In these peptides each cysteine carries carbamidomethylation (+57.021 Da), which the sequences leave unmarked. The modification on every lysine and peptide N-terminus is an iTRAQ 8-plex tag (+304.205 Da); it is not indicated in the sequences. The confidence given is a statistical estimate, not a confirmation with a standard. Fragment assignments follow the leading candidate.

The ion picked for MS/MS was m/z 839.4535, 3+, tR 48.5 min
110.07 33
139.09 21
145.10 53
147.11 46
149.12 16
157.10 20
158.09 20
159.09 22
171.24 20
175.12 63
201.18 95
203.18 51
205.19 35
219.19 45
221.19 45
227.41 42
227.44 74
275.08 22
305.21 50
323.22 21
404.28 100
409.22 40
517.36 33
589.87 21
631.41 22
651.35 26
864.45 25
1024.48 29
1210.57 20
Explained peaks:
y1: 175.12
y3: 409.22
y5: 651.35
y7: 864.45
y8: 1024.48
y9: 1210.57
b1: 404.28
b2: 517.36
b3: 631.41
b5^2: 589.87
y1-NH3: 158.09
immonium W: 159.09
intact tag: 305.21
ID: VINKDQWCNVLEFSR
ID confidence: 0.99
Molecular formula: C98[13C]14H178N30[15N]2O31S
Calculated mass: 2515.3467 Da
Mass error: -3.2 ppm
Explained intensity: 42%
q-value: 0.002
Stretches of unproven order: K4-D5, N9-V10, L11-E12, F13-S14

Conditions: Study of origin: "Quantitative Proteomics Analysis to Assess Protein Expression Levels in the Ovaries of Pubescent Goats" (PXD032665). The sample under study is from Capra hircus. The proteins were cleaved with trypsin. Spectra were acquired on Q Exactive HF.